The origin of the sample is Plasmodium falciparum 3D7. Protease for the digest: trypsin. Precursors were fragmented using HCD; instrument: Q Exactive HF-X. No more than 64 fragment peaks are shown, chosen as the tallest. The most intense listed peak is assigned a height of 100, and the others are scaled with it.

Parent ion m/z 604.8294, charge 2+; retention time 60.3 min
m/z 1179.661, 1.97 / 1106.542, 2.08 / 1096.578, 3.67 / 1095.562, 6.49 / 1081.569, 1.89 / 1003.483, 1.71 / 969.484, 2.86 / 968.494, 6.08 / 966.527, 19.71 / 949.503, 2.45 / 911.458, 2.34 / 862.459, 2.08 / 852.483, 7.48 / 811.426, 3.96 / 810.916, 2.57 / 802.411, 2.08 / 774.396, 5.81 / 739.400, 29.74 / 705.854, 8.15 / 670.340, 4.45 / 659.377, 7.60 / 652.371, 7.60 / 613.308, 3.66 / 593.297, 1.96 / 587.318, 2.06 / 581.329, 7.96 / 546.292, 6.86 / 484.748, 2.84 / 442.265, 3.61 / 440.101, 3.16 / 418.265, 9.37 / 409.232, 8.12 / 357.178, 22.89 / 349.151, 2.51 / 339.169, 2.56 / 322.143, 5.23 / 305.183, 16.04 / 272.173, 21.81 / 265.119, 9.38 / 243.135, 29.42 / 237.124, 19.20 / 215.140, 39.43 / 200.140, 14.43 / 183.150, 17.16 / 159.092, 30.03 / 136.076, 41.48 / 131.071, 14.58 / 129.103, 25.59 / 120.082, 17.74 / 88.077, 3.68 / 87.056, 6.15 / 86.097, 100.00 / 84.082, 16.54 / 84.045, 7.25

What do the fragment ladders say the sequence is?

Charge 2+ and m/z 604.8294 put the neutral mass of the precursor at 1207.644 Da.

Reading from the C-terminal end, the y series starts at water plus a proton (19.018):
y? 305.183: +286.165 = residues left unassigned
y? 418.265: +113.082 = L/I
y? 581.329: +163.064 = Y
y? 652.371: +71.042 = A
y? 739.400: +87.029 = S
y? 852.483: +113.083 = L/I
y? 966.527: +114.044 = N
y? 1095.562: +129.035 = E
Beyond the last y ion, up to the whole peptide (MH+): 113.09 = L/I

b fragments, read from the N-terminus, starting with one proton (1.007):
b2 243.135: +242.128 = possibly E + L/I, or K + N
b3 357.178: +114.043 = N

Together the steps give LENLSAYL<gap 286.165>, with each open stretch written as its mass. Leu and Ile weigh the same, so both are written L.

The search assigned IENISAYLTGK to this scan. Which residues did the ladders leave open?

286.165 Da is TGK, whose residues add up to 286.164.
Whole peptide: calculated 1207.645 Da, measured 1207.644.

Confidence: secure, 99%
Peaks accounted for: 305.183 is y(3), 418.265 is y(4), 581.329 is y(5), 652.371 is y(6), 739.400 is y(7), 852.483 is y(8), 966.527 is y(9), 1095.562 is y(10), 243.135 is b(2), 357.178 is b(3), 129.103 is y(1)-H2O, 949.503 is y(9)-NH3, 339.169 is b(3)-H2O, 215.140 is a(2), 322.143 is internal-SAY, 84.045 is immonium E-H2O, 84.082 is immonium K-NH3, 86.097 is immonium L/I, 87.056 is immonium N, 136.076 is immonium Y